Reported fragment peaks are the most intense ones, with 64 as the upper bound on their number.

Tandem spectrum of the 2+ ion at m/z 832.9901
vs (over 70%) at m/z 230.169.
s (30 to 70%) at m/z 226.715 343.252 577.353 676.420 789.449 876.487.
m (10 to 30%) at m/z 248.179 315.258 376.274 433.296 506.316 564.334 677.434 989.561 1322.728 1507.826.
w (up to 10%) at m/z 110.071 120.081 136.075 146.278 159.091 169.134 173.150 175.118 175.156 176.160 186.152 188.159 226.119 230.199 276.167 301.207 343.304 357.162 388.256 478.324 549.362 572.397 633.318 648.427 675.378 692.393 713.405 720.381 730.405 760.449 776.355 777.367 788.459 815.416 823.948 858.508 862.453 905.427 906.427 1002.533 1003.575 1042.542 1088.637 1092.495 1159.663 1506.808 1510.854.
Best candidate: (+229.16)-IYAVISPQMGK(+229.16) 99%
Mods: a TMT 6/10/11-plex tag on the N-terminus and a TMT 6/10/11-plex tag on K11
Formula: C71[13C]8H131N15[15N]2O19S
Calculated monoisotopic mass: 1663.9737 Da
Share of listed intensity explained: 64%
Observed mass: 1663.966 Da
Order taken from the database: I5-S6
Annotation:
y1	376.274
y2	433.296
y3	564.334
y4	692.393
y5	789.449
y7	989.561
y8	1088.637
y9	1159.663
y10	1322.728
b1	343.252
b2	506.316
b3	577.353
b4	676.420
a1	315.258
a2	478.324
a3	549.362
a4	648.427
internal-PQ	226.119
internal-PQM	357.162
imm. Y	136.075
cleaved tag	230.169
b4 iso1	677.434

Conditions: The specimen is from Arabidopsis thaliana. Peptides were produced with trypsin as the protease. Which instrument and fragmentation? Q Exactive and HCD.